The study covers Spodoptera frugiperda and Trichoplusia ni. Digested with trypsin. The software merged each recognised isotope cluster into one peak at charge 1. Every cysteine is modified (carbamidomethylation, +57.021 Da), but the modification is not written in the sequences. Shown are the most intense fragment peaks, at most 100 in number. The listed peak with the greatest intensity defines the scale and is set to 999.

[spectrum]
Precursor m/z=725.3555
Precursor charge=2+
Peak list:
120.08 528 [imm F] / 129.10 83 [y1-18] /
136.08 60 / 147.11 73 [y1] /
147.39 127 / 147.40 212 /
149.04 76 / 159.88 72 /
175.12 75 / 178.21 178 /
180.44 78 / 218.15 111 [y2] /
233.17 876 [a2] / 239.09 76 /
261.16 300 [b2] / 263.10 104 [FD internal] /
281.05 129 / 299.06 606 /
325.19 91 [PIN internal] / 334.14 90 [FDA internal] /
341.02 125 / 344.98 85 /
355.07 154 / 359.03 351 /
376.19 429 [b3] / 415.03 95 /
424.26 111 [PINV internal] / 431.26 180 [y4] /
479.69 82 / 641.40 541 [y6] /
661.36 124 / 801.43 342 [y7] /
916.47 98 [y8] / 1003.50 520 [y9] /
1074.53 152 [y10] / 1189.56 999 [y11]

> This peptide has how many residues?
13 residues.

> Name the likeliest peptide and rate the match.
LFDASDCPINVAK
Estimated confidence: 0.99

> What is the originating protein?
Serine/threonine-protein kinase TOR (LOC113507625, A0A7E5X1F0, Trichoplusia ni), residues 1080 to 1092.

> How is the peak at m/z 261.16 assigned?
m/z 261.16 is labelled b2, which refers to the first 2 residues (LF), charge 1+.

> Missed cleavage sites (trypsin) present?
None were missed.